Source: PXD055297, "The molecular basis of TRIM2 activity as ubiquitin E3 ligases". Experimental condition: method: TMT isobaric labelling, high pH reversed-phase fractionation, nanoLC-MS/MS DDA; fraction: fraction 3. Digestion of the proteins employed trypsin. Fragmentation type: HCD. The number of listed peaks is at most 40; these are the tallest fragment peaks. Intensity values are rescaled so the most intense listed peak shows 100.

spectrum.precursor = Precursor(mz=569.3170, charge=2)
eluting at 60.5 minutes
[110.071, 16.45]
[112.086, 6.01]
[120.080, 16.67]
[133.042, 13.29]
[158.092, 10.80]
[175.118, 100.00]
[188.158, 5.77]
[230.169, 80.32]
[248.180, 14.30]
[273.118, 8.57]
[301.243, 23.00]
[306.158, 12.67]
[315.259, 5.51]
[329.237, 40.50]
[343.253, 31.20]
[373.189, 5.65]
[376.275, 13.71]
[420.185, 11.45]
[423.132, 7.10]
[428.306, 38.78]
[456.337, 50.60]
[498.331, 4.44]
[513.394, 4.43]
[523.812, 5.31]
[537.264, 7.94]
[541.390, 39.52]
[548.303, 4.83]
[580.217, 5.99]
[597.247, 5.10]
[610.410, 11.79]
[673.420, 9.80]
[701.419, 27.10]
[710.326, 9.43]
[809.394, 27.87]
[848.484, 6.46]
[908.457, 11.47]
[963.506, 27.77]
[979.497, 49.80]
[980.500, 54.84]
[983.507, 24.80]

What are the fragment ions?
175.118 y1
597.247 y4
710.326 y5
809.394 y6
329.237 b1
428.306 b2
541.390 b3
701.419 b4
848.484 b5
963.506 b6
158.092 y1-NH3
273.118 y2-NH3
420.185 y3-NH3
580.217 y4-NH3
301.243 a1
513.394 a3
673.420 a4
373.189 internal-VLC[+57.0215]
423.132 internal-C[+57.0215]FD
112.086 imm(R-NH3)
120.080 imm(F)
133.042 imm(C(cam))
230.169 whole tag

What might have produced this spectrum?
[+229.1629]-VVLC[+57.0215]FDR [0.99]

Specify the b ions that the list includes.
b1, b2, b3, b4, b5 and b6.

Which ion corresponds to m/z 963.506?
m/z 963.506 is identified as b6, representing the first 6 residues (VVLCFD), charge 1+.